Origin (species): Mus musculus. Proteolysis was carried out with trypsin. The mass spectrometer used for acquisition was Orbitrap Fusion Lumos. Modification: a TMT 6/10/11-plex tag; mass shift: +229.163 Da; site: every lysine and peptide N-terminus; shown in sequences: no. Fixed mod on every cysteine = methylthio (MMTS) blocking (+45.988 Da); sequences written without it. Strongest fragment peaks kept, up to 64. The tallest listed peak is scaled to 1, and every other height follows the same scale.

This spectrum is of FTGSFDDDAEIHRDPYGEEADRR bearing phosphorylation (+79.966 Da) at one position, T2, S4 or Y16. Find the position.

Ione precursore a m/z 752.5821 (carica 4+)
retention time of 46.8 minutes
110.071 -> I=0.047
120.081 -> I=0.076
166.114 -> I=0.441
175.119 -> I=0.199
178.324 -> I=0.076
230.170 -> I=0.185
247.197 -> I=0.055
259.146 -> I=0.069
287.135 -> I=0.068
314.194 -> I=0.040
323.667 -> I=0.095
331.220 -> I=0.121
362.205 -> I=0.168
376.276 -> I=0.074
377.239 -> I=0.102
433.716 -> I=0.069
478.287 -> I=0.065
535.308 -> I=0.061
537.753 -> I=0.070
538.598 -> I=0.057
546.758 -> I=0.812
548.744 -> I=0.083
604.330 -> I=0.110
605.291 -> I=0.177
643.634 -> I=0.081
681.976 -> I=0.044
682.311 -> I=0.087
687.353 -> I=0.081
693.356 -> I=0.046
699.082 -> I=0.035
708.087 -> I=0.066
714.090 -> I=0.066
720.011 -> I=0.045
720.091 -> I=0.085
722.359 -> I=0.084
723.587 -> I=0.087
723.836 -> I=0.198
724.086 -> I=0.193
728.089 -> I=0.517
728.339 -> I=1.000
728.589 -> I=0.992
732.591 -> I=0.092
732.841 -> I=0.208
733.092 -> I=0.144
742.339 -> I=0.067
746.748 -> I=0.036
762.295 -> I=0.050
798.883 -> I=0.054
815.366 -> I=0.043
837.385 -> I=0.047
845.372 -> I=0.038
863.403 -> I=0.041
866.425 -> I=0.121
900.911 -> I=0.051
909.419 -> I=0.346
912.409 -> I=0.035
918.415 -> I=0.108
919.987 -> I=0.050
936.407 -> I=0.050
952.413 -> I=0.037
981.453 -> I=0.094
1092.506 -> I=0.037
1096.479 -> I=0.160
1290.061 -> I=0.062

Assigned site S4: FTGS[+79.9663]FDDDAEIHRDPYGEEADRR. S4, not T2, is consistent with b2 at 478.287 and b3 at 535.308. Fits S4, not Y16: y9(2+) at 546.758, y15(3+) at 605.291 and y16(3+) at 643.634.

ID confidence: 99%
Explained peaks: 110.071 = immonium H, 120.081 = immonium F, 166.114 = y2(2+), 175.119 = y1, 230.170 = intact tag, 259.146 = y4(2+), 314.194 = y2-17, 323.667 = y5(2+), 331.220 = y2, 377.239 = b1, 478.287 = b2, 535.308 = b3, 537.753 = y9-18(2+), 538.598 = y13(3+), 546.758 = y9(2+), 604.330 = b4-98, 605.291 = y15(3+), 643.634 = y16(3+), 681.976 = y17(3+), 682.311 = y17(3+) M+1, 728.089 = p-98(4+), 728.339 = p-98(4+) M+1, 728.589 = p-98(4+) M+2, 742.339 = y12-17(2+), 798.883 = y13-17(2+), 815.366 = y7-17, 863.403 = y14-17(2+), 866.425 = b6-98, 909.419 = b14-98(2+), 981.453 = b7-98, 1092.506 = y9, 1096.479 = b8-98, 1290.061 = b21-98(2+)